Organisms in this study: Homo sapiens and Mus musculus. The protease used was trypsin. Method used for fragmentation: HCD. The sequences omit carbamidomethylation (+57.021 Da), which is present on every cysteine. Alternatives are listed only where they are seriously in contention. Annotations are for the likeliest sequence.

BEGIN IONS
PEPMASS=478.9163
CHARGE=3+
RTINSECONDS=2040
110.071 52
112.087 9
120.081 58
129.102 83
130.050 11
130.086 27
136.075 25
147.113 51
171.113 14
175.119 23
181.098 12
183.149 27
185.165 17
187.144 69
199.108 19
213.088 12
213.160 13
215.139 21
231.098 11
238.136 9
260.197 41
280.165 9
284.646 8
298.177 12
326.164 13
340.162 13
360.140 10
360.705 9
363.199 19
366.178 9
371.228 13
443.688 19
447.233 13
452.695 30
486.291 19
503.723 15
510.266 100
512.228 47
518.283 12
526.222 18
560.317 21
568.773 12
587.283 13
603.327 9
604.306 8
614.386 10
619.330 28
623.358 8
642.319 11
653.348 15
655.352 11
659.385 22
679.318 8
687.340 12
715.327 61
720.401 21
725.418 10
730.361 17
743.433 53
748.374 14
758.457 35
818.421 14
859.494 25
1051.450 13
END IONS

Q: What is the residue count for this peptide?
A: The peptide has 12 residues.

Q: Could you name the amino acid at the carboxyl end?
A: The residue is arginine (R).

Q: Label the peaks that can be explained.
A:
mz,ion
112.087,imm R-NH3
120.081,imm F
130.050,b1
175.119,y1
213.088,b2-H2O
231.098,b2
360.705,y6++
363.199,y3
510.266,y4
587.283,b5
623.358,y5
653.348,y11++
687.340,a6
715.327,b6
720.401,y6

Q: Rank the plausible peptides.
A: [+42.0106]-STAREQPIFSTR
Match probability: 99%
Likely interfering peptide: KYDTDHSGFIETEELK, 4+, precursor 478.73. Ions: y1 147.113, y2 260.197, y4 518.283, y5 619.330, y6 748.374, b9 1051.450